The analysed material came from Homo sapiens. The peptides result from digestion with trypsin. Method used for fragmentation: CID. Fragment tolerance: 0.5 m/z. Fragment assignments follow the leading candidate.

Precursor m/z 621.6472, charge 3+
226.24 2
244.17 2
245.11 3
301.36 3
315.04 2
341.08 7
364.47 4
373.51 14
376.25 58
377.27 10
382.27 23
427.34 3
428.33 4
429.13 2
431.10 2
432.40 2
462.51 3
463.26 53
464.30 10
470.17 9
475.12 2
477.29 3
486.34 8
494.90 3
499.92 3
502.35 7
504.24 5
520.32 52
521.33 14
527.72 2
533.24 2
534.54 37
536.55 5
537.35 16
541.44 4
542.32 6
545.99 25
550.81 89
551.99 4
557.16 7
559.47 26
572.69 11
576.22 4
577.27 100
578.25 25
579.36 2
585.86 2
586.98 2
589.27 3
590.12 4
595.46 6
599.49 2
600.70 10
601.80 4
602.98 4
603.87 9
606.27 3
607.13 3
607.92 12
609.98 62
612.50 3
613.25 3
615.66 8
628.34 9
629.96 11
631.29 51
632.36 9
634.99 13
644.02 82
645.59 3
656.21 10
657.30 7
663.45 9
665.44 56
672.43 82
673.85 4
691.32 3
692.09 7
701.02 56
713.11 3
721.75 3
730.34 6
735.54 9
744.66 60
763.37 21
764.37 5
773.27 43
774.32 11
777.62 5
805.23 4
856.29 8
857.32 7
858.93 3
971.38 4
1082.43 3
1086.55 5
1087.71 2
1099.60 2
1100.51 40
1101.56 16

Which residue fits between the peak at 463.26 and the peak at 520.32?
gap=57.06; residue=glycine (G); residue mass=57.02

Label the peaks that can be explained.
mz,ion
376.25,y1 +K[+229.1629]
463.26,y2 +S
520.32,y3 +G
577.27,y4 +G
763.37,y5 +W
382.27,y5++
504.24,y7++ +DE
631.29,b5
856.29,b7 +PQ
971.38,b8 +D
1100.51,b9 +E
550.81,b9++
644.02,b10++ +W
672.43,b11++ +G
701.02,b12++ +G
744.66,b13++ +S
607.92,y9-H2O++
613.25,b5-H2O
1082.43,b9-H2O
634.99,b10-H2O++
663.45,b11-H2O++
735.54,b13-H2O++
615.66,precursor-H2O+++
377.27,y1 isotope
464.30,y2 isotope
521.33,y3 isotope
578.25,y4 isotope
632.36,b5 isotope
764.37,y5 isotope
1101.56,b9 isotope

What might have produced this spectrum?
[+229.1629]-AGGSEPQDEWGGSK[+229.1629] [firm]